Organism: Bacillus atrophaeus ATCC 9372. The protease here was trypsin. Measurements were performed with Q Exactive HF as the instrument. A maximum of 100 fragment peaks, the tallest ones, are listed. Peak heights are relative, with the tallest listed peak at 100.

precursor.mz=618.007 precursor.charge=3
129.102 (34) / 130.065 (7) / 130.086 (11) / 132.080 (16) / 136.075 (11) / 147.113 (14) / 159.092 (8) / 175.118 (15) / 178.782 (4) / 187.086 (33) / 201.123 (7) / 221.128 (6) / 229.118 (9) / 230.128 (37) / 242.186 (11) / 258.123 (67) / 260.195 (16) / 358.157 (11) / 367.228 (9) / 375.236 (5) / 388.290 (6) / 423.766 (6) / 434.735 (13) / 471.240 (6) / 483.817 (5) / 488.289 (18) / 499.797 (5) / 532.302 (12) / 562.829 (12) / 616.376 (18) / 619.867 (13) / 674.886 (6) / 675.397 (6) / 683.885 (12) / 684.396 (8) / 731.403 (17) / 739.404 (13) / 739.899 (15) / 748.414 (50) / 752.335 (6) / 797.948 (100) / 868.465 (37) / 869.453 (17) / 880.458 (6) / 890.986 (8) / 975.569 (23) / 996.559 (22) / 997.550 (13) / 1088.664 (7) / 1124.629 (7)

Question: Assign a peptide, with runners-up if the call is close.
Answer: AWVEELKKHDQITVR
Confidence: almost certain, 99%

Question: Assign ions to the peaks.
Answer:
- imm. W, 159.092
- y1, 175.118
- internal-TV, 201.123
- internal-VE, 229.118
- a2, 230.128
- internal-LK, 242.186
- b2, 258.123
- internal-VEE, 358.157
- y3, 375.236
- y7^2, 434.735
- internal-VEEL, 471.240
- y13^3, 532.302
- y9^2, 562.829
- y5, 616.376
- y11-H2O^2, 674.886
- y6, 731.403
- y12-NH3^2, 739.899
- y12^2, 748.414
- y13^2, 797.948
- y7, 868.465
- y14^2, 890.986
- y8, 996.559